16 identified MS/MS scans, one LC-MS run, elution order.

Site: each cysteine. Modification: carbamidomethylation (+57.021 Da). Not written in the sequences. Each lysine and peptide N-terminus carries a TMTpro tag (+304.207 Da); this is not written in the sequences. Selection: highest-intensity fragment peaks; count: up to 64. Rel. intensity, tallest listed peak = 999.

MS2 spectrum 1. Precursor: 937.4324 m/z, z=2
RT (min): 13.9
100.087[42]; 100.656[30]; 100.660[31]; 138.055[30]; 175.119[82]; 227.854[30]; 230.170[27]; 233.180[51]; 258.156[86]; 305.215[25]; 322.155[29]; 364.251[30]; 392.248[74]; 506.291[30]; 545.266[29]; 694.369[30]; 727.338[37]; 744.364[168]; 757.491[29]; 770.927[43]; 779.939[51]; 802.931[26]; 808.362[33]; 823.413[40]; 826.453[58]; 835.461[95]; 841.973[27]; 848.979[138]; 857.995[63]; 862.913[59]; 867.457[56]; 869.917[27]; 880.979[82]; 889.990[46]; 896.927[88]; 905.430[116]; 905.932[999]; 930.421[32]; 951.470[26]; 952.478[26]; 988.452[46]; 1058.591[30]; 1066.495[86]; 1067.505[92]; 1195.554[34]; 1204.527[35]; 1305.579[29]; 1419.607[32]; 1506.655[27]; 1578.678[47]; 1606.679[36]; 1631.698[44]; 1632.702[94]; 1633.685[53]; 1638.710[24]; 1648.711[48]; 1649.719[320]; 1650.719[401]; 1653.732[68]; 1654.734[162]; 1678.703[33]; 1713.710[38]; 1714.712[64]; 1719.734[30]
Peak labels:
y7-CH4SO	744.364
precursor-CH4SO²⁺	905.430
b7 iso1	1067.505
y2-CH4SO	258.156
b7	1066.495
y1	175.119
b1	392.248
b5	823.413
y7	808.362
b2	506.291
a1	364.251
b4	694.369
y2	322.155
b10-NH3	1305.579
y5-CH4SO	545.266
b6 iso1	952.478
b6	951.470
intact tag	305.215
Assignment: SNTSEQDQAGTEM[+15.9949]R, 90%
Chemical formula: C66[13C]7H121N21[15N]2O32S | Theoretical neutral mass: 1872.8444 Da | Intensity explained: 21% | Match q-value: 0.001 | Taxon: Homo sapiens | Measured neutral mass: 1872.850 Da

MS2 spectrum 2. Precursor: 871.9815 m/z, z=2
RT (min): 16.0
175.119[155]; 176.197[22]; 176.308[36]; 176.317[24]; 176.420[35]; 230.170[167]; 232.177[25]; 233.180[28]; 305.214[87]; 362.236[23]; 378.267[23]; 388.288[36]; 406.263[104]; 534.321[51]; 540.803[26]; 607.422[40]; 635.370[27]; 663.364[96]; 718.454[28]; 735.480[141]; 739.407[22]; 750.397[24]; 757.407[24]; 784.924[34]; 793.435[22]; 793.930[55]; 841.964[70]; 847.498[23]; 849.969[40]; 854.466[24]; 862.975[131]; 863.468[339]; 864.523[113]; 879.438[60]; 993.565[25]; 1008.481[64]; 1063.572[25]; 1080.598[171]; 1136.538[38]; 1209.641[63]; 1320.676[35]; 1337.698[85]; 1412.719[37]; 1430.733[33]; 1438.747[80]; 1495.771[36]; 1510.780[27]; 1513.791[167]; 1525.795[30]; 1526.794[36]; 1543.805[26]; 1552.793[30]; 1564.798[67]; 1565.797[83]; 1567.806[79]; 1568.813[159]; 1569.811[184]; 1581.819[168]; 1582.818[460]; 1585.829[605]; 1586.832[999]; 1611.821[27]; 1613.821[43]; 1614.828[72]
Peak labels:
precursor-NH3²⁺	863.468
y6	1080.598
y1	175.119
y3	735.480
precursor-H2O²⁺	862.975
y4	864.523
b1	406.263
b3	663.364
intact tag	305.214
y8	1337.698
b6	1008.481
y7	1209.641
b5	879.438
b2	534.321
y2	607.422
b7	1136.538
y8-NH3	1320.676
b8²⁺	784.924
y3-NH3	718.454
a3	635.370
y6²⁺	540.803
y6-NH3	1063.572
y5	993.565
b4	750.397
y4-NH3	847.498
a1	378.267
Assignment: TQESEEQKR, 99%
Chemical formula: C60[13C]14H125N17[15N]4O26 | Theoretical neutral mass: 1741.9456 Da | Intensity explained: 33% | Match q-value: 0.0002 | Taxon: Homo sapiens | Measured neutral mass: 1741.948 Da

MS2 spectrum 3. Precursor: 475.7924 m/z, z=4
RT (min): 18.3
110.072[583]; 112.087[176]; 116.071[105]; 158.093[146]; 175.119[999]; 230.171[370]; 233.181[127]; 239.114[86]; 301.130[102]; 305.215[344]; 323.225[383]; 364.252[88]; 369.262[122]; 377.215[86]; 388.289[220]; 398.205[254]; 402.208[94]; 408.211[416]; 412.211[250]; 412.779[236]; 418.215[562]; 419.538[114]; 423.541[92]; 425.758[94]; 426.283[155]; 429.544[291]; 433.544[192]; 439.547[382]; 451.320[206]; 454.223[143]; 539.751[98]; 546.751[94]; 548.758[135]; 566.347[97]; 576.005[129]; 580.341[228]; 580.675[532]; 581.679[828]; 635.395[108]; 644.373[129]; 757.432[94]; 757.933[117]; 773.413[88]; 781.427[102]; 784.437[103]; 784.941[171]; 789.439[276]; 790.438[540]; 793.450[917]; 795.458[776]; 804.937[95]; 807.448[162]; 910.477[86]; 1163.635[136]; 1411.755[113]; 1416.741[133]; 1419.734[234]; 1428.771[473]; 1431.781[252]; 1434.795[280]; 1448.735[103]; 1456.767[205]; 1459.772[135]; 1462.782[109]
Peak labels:
y1	175.119
intact tag	305.215
b2²⁺	412.779
immonium R-NH3	112.087
y1-NH3	158.093
y7	1163.635
b1²⁺	369.262
y4²⁺	425.758
Assignment: KSPEKNER, 90%
Chemical formula: C64[13C]21H145N17[15N]6O24 | Theoretical neutral mass: 1899.1359 Da | Intensity explained: 15% | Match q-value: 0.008 | Taxon: Homo sapiens | Measured neutral mass: 1899.140 Da

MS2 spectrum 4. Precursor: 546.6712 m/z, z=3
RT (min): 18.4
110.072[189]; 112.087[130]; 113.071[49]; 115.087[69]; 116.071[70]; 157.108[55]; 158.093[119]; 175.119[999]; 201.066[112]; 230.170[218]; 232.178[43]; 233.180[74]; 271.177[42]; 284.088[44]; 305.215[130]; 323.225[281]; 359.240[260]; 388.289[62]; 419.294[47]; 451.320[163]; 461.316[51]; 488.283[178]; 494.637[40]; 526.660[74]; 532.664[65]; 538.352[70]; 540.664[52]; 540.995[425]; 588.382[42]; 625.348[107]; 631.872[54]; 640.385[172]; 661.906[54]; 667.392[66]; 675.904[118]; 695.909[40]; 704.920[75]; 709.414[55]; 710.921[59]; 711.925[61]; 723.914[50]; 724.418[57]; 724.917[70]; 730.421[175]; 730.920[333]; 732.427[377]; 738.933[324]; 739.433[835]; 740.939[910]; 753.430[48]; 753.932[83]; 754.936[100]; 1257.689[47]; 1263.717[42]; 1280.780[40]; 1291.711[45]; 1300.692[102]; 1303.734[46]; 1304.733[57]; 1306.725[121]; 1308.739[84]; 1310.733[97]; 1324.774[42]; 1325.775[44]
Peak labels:
y1	175.119
precursor-NH3³⁺	540.995
y3	359.240
y4	488.283
b5²⁺	640.385
immonium R-NH3	112.087
intact tag	305.215
y1-NH3	158.093
b6²⁺	675.904
b6-NH3²⁺	667.392
y1-H2O	157.108
b5-NH3²⁺	631.872
precursor-H2O³⁺	540.664
b1	461.316
y2-NH3	271.177
Assignment: RKQEEALR, 99%
Chemical formula: C58[13C]14H126N18[15N]4O20 | Theoretical neutral mass: 1636.9870 Da | Intensity explained: 31% | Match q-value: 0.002 | Taxon: Homo sapiens | Measured neutral mass: 1636.992 Da

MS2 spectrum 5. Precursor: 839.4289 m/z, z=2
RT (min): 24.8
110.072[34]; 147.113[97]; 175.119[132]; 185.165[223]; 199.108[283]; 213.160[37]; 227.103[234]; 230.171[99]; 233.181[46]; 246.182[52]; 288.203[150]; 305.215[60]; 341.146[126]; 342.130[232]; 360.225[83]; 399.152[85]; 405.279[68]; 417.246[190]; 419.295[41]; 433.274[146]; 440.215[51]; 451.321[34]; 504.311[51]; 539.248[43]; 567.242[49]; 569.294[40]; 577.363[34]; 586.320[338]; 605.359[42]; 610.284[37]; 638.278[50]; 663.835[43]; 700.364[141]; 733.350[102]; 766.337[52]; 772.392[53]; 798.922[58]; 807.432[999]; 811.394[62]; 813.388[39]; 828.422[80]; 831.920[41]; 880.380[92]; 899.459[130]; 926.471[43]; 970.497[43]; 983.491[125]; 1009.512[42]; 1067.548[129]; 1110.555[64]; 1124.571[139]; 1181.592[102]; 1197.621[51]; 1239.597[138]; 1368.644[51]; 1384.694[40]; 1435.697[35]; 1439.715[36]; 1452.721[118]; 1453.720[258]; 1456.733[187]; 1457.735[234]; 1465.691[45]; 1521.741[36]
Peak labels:
precursor-CH4SO²⁺	807.432
y3	417.246
y2	288.203
b1	433.274
y1	175.119
y11-CH4SO	1181.592
a1	405.279
y10-CH4SO	1110.555
intact tag	305.215
b9-CH4SO	1197.621
b2	504.311
y8	926.471
y9-CH4SO	1009.512
b3	605.359
y7	813.388
immonium H	110.072
a3	577.363
Assignment: QATM[+15.9949]LGSHDELR, 90%
Chemical formula: C63[13C]7H117N19[15N]2O24S | Theoretical neutral mass: 1676.8477 Da | Intensity explained: 32% | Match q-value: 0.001 | Taxon: Homo sapiens | Measured neutral mass: 1676.843 Da

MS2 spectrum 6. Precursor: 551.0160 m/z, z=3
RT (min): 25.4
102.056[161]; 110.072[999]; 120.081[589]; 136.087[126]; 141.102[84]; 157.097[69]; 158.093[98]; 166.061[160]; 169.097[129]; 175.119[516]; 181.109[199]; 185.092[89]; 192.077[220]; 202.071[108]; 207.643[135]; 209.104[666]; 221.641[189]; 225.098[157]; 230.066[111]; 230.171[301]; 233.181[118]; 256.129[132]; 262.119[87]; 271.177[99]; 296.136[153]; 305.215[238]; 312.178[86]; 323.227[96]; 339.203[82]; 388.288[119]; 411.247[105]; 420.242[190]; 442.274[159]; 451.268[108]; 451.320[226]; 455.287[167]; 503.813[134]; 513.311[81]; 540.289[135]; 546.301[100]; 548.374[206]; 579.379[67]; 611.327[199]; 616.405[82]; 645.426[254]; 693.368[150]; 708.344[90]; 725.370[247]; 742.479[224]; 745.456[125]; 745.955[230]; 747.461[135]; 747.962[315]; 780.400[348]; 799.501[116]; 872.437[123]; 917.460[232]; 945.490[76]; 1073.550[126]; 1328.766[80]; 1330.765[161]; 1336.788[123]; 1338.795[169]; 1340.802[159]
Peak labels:
y3	645.426
intact tag	305.215
y1	451.320
y4	742.479
y2	548.374
b1	420.242
b3²⁺	455.287
b4²⁺	503.813
y5	799.501
y6²⁺	616.405
Assignment: DKGPPPK, 90%
Chemical formula: C57[13C]21H130N12[15N]6O19 | Theoretical neutral mass: 1650.0286 Da | Intensity explained: 16% | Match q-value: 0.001 | Taxon: Homo sapiens | Measured neutral mass: 1650.026 Da

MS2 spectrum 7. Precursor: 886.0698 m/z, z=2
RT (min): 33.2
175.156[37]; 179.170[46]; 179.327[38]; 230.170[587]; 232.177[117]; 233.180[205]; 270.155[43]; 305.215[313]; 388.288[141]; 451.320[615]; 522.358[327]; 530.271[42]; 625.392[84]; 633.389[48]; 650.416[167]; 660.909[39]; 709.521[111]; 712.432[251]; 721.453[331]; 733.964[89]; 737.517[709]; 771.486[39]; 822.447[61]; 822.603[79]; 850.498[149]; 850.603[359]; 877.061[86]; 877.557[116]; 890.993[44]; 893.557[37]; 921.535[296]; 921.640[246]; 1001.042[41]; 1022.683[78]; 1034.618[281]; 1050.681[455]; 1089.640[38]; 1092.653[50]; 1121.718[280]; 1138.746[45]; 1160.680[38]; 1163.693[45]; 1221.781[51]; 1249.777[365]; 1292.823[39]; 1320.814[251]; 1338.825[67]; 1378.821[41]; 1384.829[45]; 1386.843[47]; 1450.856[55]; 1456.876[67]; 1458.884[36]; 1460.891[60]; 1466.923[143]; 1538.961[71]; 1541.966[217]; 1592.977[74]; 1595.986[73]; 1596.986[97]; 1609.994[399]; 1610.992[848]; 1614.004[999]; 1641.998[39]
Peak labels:
b1	737.517
y1	451.320
b4	1050.681
b6	1249.777
b2	850.603
y4	721.453
y2	522.358
intact tag	305.215
y6	921.535
y7	1034.618
b5	1121.718
b7	1320.814
b3	921.640
y3	650.416
y5	850.498
precursor-NH3²⁺	877.557
a1	709.521
precursor-H2O²⁺	877.061
b6²⁺	625.392
a2	822.603
a4	1022.683
a6	1221.781
y3-NH3	633.389
b7²⁺	660.909
a7	1292.823
Assignment: KIAEAQAK, 99%
Chemical formula: C61[13C]21H142N14[15N]6O21 | Theoretical neutral mass: 1770.1185 Da | Intensity explained: 52% | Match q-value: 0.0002 | Taxon: Homo sapiens | Measured neutral mass: 1770.125 Da

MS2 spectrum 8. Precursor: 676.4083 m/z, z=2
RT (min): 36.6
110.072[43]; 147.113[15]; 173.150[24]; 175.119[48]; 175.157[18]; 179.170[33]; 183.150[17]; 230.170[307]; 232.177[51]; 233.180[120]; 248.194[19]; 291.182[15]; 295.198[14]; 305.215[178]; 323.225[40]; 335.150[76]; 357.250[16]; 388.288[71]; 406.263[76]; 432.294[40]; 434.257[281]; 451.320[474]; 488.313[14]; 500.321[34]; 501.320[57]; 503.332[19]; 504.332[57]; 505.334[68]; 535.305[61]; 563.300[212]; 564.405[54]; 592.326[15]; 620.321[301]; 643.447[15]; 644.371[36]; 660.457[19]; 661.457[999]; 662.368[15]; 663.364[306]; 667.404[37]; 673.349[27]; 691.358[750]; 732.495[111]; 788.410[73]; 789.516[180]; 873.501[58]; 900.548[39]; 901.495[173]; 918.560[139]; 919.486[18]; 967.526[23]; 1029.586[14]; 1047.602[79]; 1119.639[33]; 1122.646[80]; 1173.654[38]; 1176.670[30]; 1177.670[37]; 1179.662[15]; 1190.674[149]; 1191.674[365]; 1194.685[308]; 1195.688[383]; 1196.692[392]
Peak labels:
y3	661.457
b4	691.358
y1	451.320
a4	663.364
b3	620.321
b1	434.257
b2	563.300
y5	789.516
intact tag	305.215
b6	901.495
y6	918.560
y4	732.495
a1	406.263
b5	788.410
a2	535.305
a6	873.501
y2	564.405
y6-H2O	900.548
precursor-H2O²⁺	667.404
b4-H2O	673.349
y3-H2O	643.447
a3	592.326
Assignment: EEGAPLK, 99%
Chemical formula: C48[13C]14H104N10[15N]4O18 | Theoretical neutral mass: 1350.8004 Da | Intensity explained: 58% | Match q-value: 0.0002 | Taxon: Homo sapiens | Measured neutral mass: 1350.802 Da

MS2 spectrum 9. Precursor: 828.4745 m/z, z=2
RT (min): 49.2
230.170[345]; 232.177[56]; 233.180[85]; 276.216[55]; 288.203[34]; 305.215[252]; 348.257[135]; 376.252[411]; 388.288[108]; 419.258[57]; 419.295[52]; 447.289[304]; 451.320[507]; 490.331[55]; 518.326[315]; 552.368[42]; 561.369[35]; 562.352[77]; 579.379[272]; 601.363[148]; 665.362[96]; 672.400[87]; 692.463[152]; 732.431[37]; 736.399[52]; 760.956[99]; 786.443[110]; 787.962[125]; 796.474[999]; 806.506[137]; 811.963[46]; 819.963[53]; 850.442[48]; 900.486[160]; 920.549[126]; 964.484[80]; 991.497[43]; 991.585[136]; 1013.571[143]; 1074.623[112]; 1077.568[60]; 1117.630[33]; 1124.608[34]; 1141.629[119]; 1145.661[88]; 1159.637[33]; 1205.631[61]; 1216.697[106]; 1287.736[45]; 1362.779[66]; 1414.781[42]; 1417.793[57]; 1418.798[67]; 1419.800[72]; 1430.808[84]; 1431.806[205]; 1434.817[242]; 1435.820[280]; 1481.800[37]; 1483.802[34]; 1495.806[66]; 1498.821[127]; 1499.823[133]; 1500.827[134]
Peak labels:
precursor-CH4SO²⁺	796.474
y1	451.320
b1	376.252
b3	518.326
b2	447.289
y2	579.379
intact tag	305.215
b7-CH4SO	900.486
y3	692.463
b4-CH4SO	601.363
b8-CH4SO	1013.571
y4	806.506
y6	991.585
a1	348.257
y5	920.549
b9-CH4SO	1141.629
y7-CH4SO	1074.623
b6-CH4SO	786.443
y9-CH4SO	1216.697
b4	665.362
y8-CH4SO	1145.661
b5-CH4SO	672.400
b7	964.484
y2-NH3	562.352
b9	1205.631
b8	1077.568
a3	490.331
precursor-NH3²⁺	819.963
a2	419.295
b5	736.399
b6	850.442
y2-H2O	561.369
Assignment: AAAM[+15.9949]ANNLQK, 99%
Chemical formula: C58[13C]14H124N16[15N]4O21S | Theoretical neutral mass: 1654.9322 Da | Intensity explained: 65% | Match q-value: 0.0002 | Taxon: Homo sapiens | Measured neutral mass: 1654.934 Da

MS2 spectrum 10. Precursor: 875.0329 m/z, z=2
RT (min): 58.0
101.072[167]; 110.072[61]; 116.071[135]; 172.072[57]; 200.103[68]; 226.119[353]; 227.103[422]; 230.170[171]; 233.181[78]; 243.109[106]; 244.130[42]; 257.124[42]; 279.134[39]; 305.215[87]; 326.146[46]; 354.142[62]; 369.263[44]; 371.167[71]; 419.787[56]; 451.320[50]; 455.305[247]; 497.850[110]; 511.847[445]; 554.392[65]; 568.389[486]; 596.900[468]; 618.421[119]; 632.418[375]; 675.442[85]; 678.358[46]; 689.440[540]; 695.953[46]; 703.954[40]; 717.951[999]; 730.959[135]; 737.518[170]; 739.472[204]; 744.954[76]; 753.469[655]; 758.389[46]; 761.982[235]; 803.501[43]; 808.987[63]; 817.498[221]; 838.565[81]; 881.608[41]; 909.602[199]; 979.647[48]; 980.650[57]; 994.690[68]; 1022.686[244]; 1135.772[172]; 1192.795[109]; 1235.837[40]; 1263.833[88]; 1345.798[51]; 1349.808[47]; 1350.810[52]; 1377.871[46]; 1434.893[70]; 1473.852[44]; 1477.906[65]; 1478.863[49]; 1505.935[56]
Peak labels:
b9²⁺	717.951
b10²⁺	753.469
b8²⁺	689.440
b6²⁺	596.900
y2-NH3	227.103
b7²⁺	632.418
y2-H2O	226.119
b4	1022.686
b11²⁺	817.498
b3	909.602
b5	1135.772
b1	737.518
immonium Q	101.072
y1	116.071
b6	1192.795
GAN internal	243.109
b7	1263.833
intact tag	305.215
b2	838.565
b10-NH3²⁺	744.954
NGAQ internal	371.167
b9	1434.893
a4	994.690
AQ internal	200.103
b11-NH3²⁺	808.987
NG internal	172.072
b10	1505.935
b8	1377.871
y2	244.130
GAQ internal	257.124
a3	881.608
a7	1235.837
Assignment: KTALLGANGAQP, 99%
Chemical formula: C65[13C]14H135N17[15N]4O22 | Theoretical neutral mass: 1748.0442 Da | Intensity explained: 65% | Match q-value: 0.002 | Taxon: Homo sapiens | Measured neutral mass: 1748.051 Da

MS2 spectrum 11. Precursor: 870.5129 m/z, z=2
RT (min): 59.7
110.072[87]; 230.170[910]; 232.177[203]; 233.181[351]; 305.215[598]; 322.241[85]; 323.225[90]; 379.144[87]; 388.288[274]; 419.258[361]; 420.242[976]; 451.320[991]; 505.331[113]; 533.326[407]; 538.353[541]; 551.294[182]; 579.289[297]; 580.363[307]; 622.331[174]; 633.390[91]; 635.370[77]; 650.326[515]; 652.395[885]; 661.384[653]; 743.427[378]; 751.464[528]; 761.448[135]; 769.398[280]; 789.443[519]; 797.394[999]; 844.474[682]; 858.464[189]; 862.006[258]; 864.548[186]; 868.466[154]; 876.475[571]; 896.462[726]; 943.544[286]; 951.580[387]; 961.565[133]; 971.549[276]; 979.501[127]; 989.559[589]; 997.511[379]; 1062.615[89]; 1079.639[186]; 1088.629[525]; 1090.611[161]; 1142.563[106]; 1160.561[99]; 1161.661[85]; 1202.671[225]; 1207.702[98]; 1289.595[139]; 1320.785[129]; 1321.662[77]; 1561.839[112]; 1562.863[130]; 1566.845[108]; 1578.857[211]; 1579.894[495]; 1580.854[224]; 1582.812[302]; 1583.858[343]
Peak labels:
y1	451.320
b1	420.242
y3	652.395
b3	661.384
intact tag	305.215
b6	989.559
b5	876.475
y2	538.353
y4	751.464
b7	1088.629
b4	789.443
b2	533.326
y6	951.580
b6-H2O	971.549
precursor-NH3²⁺	862.006
b8	1202.671
b5-H2O	858.464
y5	864.548
y7	1079.639
a4	761.448
a6	961.565
y9	1320.785
a2	505.331
y8	1207.702
a3	633.390
y7-NH3	1062.615
y3-NH3	635.370
Assignment: DLQQSLVNSK, 99%
Chemical formula: C63[13C]14H132N16[15N]4O24 | Theoretical neutral mass: 1739.0074 Da | Intensity explained: 50% | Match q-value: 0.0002 | Taxon: Homo sapiens | Measured neutral mass: 1739.011 Da

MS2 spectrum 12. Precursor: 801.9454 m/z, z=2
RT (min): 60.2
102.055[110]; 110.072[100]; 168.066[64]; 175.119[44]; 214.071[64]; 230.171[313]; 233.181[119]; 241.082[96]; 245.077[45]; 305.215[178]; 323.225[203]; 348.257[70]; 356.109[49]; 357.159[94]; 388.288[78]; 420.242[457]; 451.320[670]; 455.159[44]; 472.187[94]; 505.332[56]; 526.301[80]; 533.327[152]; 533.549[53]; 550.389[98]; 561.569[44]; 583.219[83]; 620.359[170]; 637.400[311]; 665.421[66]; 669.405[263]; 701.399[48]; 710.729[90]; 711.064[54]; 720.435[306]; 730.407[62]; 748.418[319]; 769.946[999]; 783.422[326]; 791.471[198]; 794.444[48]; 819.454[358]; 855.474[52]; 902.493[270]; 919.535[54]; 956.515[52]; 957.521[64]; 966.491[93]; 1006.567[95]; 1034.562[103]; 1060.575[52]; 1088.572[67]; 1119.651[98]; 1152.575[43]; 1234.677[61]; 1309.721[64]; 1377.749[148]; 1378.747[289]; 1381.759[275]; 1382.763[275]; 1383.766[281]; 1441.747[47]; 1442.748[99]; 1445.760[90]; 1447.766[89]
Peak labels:
precursor-CH4SO²⁺	769.946
y1	451.320
b1	420.242
b5	819.454
b4	748.418
y2	637.400
y3-CH4SO	720.435
b6-CH4SO	902.493
y4-CH4SO	791.471
intact tag	305.215
b3	620.359
b2	533.327
y7-CH4SO	1119.651
y6-CH4SO	1006.567
b6	966.491
b7-CH4SO	1088.572
b4-H2O	730.407
a2	505.332
y5-CH4SO	919.535
y4	855.474
b7	1152.575
Assignment: DLSQAM[+15.9949]WK, 99%
Chemical formula: C59[13C]14H117N13[15N]4O20S | Theoretical neutral mass: 1601.8733 Da | Intensity explained: 51% | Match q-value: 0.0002 | Taxon: Homo sapiens | Measured neutral mass: 1601.876 Da

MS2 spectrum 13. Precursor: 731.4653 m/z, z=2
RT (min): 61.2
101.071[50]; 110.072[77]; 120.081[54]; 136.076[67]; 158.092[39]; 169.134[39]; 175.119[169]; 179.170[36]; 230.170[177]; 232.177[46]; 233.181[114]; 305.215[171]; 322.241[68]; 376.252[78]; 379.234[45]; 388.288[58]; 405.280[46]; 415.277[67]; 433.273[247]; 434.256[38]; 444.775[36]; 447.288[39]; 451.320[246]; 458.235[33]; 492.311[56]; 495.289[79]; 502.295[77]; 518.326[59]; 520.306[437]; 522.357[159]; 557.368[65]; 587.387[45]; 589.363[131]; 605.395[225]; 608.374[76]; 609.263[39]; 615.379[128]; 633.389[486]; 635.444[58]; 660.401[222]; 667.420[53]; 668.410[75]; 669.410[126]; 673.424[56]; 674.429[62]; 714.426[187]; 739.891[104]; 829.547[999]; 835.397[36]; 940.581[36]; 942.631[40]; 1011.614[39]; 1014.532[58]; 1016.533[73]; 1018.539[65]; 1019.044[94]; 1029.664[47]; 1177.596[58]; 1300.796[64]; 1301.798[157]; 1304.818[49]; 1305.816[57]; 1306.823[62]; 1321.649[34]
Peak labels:
y5	829.547
b3	633.389
b2	520.306
b1	433.273
y1	451.320
a3	605.395
intact tag	305.215
y2	522.357
b3-H2O	615.379
b2-H2O	502.295
y5²⁺	415.277
y3	635.444
a2	492.311
immonium Q	101.071
y7	1029.664
a1	405.280
PPLA internal	379.234
y6	942.631
b7	1011.614
b6	940.581
Assignment: QSLPPLAK, 90%
Chemical formula: C55[13C]14H118N12[15N]4O17 | Theoretical neutral mass: 1460.9212 Da | Intensity explained: 52% | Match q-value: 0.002 | Taxon: Homo sapiens | Measured neutral mass: 1460.916 Da

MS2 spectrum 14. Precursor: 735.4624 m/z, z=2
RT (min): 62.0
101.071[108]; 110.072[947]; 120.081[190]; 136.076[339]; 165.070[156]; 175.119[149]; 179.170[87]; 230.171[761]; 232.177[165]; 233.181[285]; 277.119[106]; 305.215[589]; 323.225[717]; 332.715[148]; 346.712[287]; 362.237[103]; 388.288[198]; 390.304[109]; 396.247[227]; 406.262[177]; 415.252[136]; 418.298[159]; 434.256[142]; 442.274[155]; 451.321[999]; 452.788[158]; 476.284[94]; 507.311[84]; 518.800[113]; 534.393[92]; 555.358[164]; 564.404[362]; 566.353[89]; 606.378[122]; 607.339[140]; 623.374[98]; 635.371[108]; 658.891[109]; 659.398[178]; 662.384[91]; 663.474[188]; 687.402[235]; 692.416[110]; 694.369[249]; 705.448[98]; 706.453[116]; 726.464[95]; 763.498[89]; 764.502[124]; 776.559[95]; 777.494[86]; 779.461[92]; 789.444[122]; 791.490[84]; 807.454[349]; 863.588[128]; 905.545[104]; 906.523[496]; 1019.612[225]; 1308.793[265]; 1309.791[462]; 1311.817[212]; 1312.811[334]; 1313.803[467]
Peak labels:
y1	451.321
intact tag	305.215
b7	906.523
y2	564.404
b6	807.454
b5	694.369
b8	1019.612
y3	663.474
b4	607.339
y5	863.588
b6-H2O	789.444
b1	362.237
precursor-H2O²⁺	726.464
y4	776.559
a6	779.461
Assignment: GSSASLVLK, 99%
Chemical formula: C53[13C]14H118N12[15N]4O19 | Theoretical neutral mass: 1468.9110 Da | Intensity explained: 30% | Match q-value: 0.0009 | Taxon: Homo sapiens | Measured neutral mass: 1468.910 Da

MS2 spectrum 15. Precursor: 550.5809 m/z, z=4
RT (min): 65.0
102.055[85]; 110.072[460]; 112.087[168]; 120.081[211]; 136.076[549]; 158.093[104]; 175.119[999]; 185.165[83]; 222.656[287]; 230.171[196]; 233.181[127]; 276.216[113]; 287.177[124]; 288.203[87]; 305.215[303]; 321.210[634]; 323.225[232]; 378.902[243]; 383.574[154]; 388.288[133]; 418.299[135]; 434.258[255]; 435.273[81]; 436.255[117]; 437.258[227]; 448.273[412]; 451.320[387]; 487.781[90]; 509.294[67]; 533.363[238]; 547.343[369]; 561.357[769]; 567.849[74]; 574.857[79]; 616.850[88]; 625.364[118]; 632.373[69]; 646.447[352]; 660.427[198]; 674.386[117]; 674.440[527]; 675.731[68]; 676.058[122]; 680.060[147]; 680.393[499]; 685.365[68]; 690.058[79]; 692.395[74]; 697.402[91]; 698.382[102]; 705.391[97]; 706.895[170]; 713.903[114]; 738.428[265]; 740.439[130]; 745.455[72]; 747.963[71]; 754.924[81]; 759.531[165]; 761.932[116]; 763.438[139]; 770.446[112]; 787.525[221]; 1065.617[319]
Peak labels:
y1	175.119
immonium Y	136.076
b2	547.343
b6	1065.617
intact tag	305.215
y3²⁺	222.656
b1	434.258
y6³⁺	378.902
b3	660.427
immonium R-NH3	112.087
y4²⁺	287.177
y9-NH3²⁺	761.932
y8²⁺	713.903
y9²⁺	770.446
y1-NH3	158.093
y8-NH3²⁺	705.391
immonium E	102.055
y6²⁺	567.849
y7²⁺	632.373
y5-NH3	685.365
b11³⁺	675.731
Assignment: ELILYEKEEIRR, 99%
Chemical formula: C87[13C]14H169N21[15N]4O28 | Theoretical neutral mass: 2198.2920 Da | Intensity explained: 35% | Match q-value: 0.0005 | Taxon: Influenza A | Measured neutral mass: 2198.294 Da

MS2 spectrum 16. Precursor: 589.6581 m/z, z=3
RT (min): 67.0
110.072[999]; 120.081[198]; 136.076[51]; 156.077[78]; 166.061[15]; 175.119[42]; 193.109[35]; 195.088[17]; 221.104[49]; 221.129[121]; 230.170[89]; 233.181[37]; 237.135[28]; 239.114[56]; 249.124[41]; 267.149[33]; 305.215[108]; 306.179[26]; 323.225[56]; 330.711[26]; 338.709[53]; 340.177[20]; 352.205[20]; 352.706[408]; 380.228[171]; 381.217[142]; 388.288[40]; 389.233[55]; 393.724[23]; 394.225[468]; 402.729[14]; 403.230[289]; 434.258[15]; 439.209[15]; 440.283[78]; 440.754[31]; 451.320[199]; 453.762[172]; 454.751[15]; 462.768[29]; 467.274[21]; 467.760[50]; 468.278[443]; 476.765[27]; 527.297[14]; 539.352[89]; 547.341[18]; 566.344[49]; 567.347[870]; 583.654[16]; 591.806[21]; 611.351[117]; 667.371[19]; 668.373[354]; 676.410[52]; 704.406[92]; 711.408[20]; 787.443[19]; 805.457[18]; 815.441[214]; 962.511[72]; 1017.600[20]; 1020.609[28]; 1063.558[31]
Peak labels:
immonium H	110.072
b2	567.347
b4-H2O²⁺	394.225
b1	468.278
b3²⁺	352.706
y3	668.373
b4²⁺	403.230
y4	815.441
y1	451.320
immonium F	120.081
TF-CO internal	221.129
y2	611.351
intact tag	305.215
b3	704.406
a2	539.352
a1	440.283
y5	962.511
HT internal	239.114
a3	676.410
immonium Y	136.076
b5-H2O²⁺	467.760
HT-H2O internal	221.104
TF internal	249.124
y6	1063.558
VH internal	237.135
b5²⁺	476.765
y2²⁺	306.179
y7-H2O²⁺	591.806
b4-H2O	787.443
b4	805.457
precursor-H2O³⁺	583.654
Assignment: YVHTFFGCK, 99%
Chemical formula: C71[13C]14H125N15[15N]4O19S | Theoretical neutral mass: 1765.9471 Da | Intensity explained: 80% | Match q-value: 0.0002 | Taxon: Homo sapiens | Measured neutral mass: 1765.952 Da

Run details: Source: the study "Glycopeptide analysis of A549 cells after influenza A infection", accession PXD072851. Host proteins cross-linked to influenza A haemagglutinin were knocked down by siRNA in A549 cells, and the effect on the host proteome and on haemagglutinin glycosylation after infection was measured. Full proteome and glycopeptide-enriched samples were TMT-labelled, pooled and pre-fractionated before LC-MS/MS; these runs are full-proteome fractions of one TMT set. Sample details: organism: Homo sapiens; influenza A virus; strain: A549; material: cells; fraction: F13. The sample was digested using trypsin. How were the ions fragmented? By HCD.